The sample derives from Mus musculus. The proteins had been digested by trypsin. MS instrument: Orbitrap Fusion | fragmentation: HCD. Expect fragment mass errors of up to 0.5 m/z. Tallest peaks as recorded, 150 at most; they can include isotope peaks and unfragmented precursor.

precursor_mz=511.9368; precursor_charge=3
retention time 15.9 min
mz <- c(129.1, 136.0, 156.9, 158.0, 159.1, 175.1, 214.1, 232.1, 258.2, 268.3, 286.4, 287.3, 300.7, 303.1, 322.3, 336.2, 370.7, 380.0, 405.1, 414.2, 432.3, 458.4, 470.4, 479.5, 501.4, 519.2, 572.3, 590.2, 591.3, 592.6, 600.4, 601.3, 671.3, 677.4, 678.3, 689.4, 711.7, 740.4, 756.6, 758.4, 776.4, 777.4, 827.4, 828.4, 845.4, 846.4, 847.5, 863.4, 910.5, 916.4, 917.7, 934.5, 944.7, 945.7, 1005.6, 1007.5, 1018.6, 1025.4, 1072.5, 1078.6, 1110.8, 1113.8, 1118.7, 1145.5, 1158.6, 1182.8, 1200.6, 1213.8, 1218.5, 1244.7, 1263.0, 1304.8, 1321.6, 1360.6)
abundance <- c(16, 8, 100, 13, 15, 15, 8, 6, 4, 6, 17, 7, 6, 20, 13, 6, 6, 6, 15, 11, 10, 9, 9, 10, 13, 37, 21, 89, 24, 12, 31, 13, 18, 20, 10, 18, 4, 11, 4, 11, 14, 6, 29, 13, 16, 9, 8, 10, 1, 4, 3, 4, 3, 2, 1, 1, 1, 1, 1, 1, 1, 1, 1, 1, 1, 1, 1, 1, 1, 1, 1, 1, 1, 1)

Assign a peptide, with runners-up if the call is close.
LRGSSVASSVASEQR
Confidence: near certain, 99%

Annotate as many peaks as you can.
- 175.1: y1+
- 300.7: b6++
- 303.1: y2+
- 336.2: b7++
- 370.7: b8-H2O++
- 414.2: b4+ or y3-H2O+
- 432.3: y3+ or y8++
- 501.4: b5+ or y4-H2O+
- 519.2: y4+
- 572.3: y5-H2O+ or a6+
- 590.2: y5+
- 591.3: y5+ isotope
- 600.4: b6+
- 601.3: b6+ isotope
- 689.4: y6+
- 740.4: b8-H2O+
- 758.4: b8+
- 776.4: y7+
- 777.4: y7+ isotope
- 827.4: b9-H2O+
- 828.4: b9-H2O+ isotope
- 845.4: b9+
- 846.4: b9+ isotope
- 863.4: y8+
- 916.4: y9-H2O+
- 934.5: y9+
- 944.7: b10+
- 945.7: b10+ isotope